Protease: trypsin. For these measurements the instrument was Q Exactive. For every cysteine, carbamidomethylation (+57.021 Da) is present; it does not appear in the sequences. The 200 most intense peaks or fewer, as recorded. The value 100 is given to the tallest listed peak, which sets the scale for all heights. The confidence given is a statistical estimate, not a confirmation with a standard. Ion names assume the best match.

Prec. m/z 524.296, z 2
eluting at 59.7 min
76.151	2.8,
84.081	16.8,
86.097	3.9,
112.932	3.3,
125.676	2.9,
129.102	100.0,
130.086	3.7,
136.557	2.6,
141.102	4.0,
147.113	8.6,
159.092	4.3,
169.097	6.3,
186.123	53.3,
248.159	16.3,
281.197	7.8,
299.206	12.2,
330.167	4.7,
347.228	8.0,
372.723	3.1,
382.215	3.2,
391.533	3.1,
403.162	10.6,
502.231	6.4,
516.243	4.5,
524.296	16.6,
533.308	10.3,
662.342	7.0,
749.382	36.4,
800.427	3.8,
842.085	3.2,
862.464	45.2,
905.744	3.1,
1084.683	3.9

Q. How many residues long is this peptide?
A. 9 amino acid residues.

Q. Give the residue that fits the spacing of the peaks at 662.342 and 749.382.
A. The match is serine (S): gap 87.040, residue mass 87.032.

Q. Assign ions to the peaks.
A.
147.113,y1
248.159,y2
347.228,y3
533.308,y4
662.342,y5
749.382,y6
862.464,y7
186.123,b2
299.206,b3
800.427,b7
129.102,y1-18
130.086,y1-17
169.097,b2-17
281.197,b3-18
524.296,p^2
330.167,int(ISE)
403.162,int(SEW)
502.231,int(SEWV)
516.243,int(ISEW)
84.081,Imm-K-17
86.097,Imm-L/I
159.092,Imm-W

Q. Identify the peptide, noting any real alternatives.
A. {"GKISEWVTK": "almost certain, 99%"}

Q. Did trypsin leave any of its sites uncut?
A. After K2; 1 in total.

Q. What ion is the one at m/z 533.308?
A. Peak at m/z 533.308, assigned y4: the last 4 residues (WVTK), charge 1+.

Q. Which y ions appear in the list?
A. y1, y2, y3, y4, y5, y6 and y7.

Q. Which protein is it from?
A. dihydrolipoyllysine-residue acetyltransferase (ECC02_005820, A0A7J6Y4U5, Trypanosoma cruzi), residues 37 to 45 (not unique: other genes encoding it, 2).